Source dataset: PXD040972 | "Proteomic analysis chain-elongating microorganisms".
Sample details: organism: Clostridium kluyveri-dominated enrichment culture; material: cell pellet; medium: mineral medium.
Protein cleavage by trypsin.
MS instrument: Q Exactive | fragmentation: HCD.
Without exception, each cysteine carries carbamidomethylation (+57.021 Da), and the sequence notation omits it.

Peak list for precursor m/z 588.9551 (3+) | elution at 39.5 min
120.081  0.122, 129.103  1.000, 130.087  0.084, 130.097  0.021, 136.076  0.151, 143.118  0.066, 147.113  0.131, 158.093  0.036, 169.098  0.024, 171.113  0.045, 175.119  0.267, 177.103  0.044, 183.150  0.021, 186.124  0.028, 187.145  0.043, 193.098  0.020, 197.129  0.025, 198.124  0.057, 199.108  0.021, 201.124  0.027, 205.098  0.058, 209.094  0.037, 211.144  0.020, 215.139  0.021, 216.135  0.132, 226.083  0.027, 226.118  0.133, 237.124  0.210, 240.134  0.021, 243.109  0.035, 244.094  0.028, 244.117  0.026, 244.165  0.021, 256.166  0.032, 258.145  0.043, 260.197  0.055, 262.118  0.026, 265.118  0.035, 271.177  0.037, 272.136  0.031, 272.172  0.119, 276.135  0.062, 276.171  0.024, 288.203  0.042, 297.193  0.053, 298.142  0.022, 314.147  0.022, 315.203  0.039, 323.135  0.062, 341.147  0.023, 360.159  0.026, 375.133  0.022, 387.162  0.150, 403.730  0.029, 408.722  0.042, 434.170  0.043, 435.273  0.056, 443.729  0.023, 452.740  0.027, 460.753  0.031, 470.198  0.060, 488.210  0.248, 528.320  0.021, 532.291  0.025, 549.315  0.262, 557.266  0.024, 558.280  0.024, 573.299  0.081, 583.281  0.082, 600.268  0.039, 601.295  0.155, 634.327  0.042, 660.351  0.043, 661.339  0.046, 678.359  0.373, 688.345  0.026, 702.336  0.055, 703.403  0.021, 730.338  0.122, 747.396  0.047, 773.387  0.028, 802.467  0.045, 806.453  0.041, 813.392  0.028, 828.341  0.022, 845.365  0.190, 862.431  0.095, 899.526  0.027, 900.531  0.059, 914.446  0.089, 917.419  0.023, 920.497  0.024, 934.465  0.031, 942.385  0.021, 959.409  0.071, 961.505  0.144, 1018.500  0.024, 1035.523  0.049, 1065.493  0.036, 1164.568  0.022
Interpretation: RDDTIEDNKENFIR (secure, 99%)
Modified residues: none
Elemental formula: C73H117N23O28
Mass error: -0.2 ppm
Intensity explained: 39%
Backbone bonds with an ion: 12 of 13
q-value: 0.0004
Order taken from the database: R1-D2
Annotation: 120.08 immonium F; 158.09 y1-NH3; 175.12 y1; 271.18 y2-NH3; 272.14 b2; 288.20 y2; 387.16 b3; 403.73 y6^2+; 435.27 y3; 460.75 y7^2+; 470.20 b4-H2O; 488.21 b4; 532.29 y4-NH3; 549.32 y4; 573.30 a5; 583.28 p-NH3^3+; 600.27 b10-NH3^2+; 601.30 b5; 660.35 y5-H2O; 678.36 y5; 730.34 b6; 806.45 y6; 828.34 b7-NH3; 845.37 b7; 920.50 y7; 942.39 b8-NH3; 959.41 b8; 1018.50 y8-NH3; 1035.52 y8; 1164.57 y9